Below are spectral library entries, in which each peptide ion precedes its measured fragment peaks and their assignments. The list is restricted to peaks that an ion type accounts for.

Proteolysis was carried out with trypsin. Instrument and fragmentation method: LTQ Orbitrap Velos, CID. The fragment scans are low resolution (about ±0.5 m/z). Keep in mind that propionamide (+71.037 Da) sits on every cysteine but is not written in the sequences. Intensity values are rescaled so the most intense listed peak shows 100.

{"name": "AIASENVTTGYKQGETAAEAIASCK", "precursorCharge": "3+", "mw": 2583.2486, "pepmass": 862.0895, "peaks": [[408.20, 25, "y3"], [479.25, 25, "y4"], [592.40, 28, "y5"], [663.41, 25, "y6"], [664.42, 7, "y6 isotope"], [668.39, 9, "b7-NH3"], [685.39, 18, "b7"], [739.54, 37, "y14++"], [775.55, 14, "b15++"], [792.46, 31, "y7"], [793.52, 8, "y7 isotope"], [817.05, 17, "b16-H2O++"], [821.19, 12, "y15++"], [826.14, 19, "b16++"], [888.03, 9, "b18-H2O++"], [891.21, 7, "y17-H2O++"], [897.14, 25, "b18++"], [900.27, 18, "y17++"], [934.55, 22, "y9"], [950.72, 48, "y18++"], [961.74, 26, "b19++"], [997.27, 52, "b20++"], [1035.65, 21, "y10"], [1036.61, 9, "y10 isotope"], [1053.79, 53, "b21++"], [1057.32, 20, "y20++"], [1089.34, 100, "b22++"], [1107.53, 12, "b11"], [1108.65, 7, "b11 isotope"], [1132.91, 21, "b23++"], [1165.34, 35, "y22++"], [1200.87, 90, "y23++"], [1219.92, 8, "b24++"], [1221.78, 8, "y12"]]}
Estimated confidence: 99%

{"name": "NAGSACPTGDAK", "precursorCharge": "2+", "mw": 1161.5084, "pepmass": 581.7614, "peaks": [[186.00, 9, "b2"], [218.03, 7, "y2"], [243.00, 5, "b3"], [312.05, 4, "b4-H2O"], [330.10, 9, "b4"], [383.13, 14, "b5-H2O"], [390.26, 6, "y4"], [401.17, 9, "b5"], [489.29, 25, "y10++"], [524.82, 19, "y11++"], [557.25, 10, "b6-H2O"], [558.22, 20, "b6-NH3"], [559.10, 5, "b6-NH3 isotope"], [572.86, 100, "precursor-H2O++"], [588.30, 31, "y6"], [589.29, 5, "y6 isotope"], [756.30, 2, "b8-NH3"], [762.35, 70, "y7"], [763.33, 11, "y7 isotope"], [773.40, 3, "b8"], [833.37, 51, "y8"], [834.38, 8, "y8 isotope"], [920.45, 22, "y9"], [921.52, 5, "y9 isotope"], [945.39, 13, "b10"], [946.48, 3, "b10 isotope"], [959.52, 6, "y10-H2O"], [977.45, 77, "y10"], [978.46, 16, "y10 isotope"], [999.47, 2, "b11-NH3"], [1016.53, 4, "b11"]]}
Estimated confidence: 99%

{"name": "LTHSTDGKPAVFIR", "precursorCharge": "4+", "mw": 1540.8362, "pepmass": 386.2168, "peaks": [[120.11, 2, "immonium F"], [218.21, 11, "y3++"], [288.21, 13, "y2"], [352.32, 4, "b3"], [369.99, 9, "b11+++"], [435.31, 32, "y3"], [436.35, 7, "y3 isotope"], [443.38, 11, "y12+++"], [444.47, 14, "y8++"], [477.13, 100, "y13+++"], [501.99, 18, "y9++"], [504.95, 12, "b10++"], [534.39, 3, "y4"], [552.53, 4, "y10++"], [554.48, 29, "b11++"], [596.05, 7, "y11++"], [702.55, 5, "y6"]]}
Estimated confidence: 99%

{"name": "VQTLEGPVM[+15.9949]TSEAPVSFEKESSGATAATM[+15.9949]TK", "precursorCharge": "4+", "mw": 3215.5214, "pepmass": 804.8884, "peaks": [[496.31, 29, "y4"], [567.35, 60, "y5"], [571.25, 46, "b5"], [638.48, 40, "y6"], [749.39, 61, "y22+++"], [882.78, 86, "y26+++"], [929.61, 100, "y18++"], [965.18, 32, "y19++"], [997.43, 77, "y29+++"], [1029.81, 47, "y20++"], [1204.32, 33, "b23++"]]}
Estimated confidence: 99%